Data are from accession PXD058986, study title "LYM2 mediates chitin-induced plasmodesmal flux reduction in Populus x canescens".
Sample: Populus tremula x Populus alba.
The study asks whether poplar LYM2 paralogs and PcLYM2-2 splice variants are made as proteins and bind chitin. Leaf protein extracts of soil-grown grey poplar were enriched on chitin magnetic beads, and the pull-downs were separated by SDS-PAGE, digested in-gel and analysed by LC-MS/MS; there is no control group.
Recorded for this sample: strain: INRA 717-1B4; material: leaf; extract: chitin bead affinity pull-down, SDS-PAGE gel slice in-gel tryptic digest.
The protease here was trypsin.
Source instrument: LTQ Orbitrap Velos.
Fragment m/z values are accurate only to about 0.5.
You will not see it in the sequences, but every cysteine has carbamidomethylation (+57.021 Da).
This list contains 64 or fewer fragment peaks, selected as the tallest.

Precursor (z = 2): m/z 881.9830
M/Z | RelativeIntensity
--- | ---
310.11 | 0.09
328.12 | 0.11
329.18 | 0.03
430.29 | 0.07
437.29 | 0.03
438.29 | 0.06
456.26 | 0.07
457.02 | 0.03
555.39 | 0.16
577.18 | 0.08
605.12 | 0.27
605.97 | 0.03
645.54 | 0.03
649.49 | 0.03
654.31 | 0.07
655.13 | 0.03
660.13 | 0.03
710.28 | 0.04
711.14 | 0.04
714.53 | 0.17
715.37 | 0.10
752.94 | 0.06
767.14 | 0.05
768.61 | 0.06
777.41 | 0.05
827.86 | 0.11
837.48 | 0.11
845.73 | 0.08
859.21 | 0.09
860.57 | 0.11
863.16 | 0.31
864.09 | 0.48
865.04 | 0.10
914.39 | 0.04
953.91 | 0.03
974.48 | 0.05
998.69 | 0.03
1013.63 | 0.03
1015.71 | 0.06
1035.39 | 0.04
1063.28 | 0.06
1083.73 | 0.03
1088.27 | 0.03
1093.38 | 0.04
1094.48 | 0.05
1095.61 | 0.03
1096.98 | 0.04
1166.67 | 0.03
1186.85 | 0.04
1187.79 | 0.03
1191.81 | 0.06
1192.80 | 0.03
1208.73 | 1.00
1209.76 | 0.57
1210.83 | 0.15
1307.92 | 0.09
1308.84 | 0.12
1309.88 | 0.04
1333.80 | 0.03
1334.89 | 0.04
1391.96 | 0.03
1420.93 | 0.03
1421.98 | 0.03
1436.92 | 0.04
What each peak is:
y4	430.29
y5 +F	577.18
y6 +H	714.53
y11	1208.73
y11^2	605.12
y12 +V	1307.92
b3 +[Formyl]-ISV	328.12
b4 +Q	456.26
b5 +V	555.39
b11	1186.85
b12 +F	1333.80
b13 +S	1420.93
y11-NH3	1191.81
b3-H2O	310.11
b4-H2O	438.29
y6 isotope	715.37
b11 isotope	1187.79
y11-NH3 isotope	1192.80
y11 isotope	1209.76
b13 isotope	1421.98
Potential peptides:
* [Formyl]-ISVQVPNLGIHFSPAR [65%]
* IS[Formyl]VQVPNLGIHFSPAR [20%]
Neutral mass: 1761.951 Da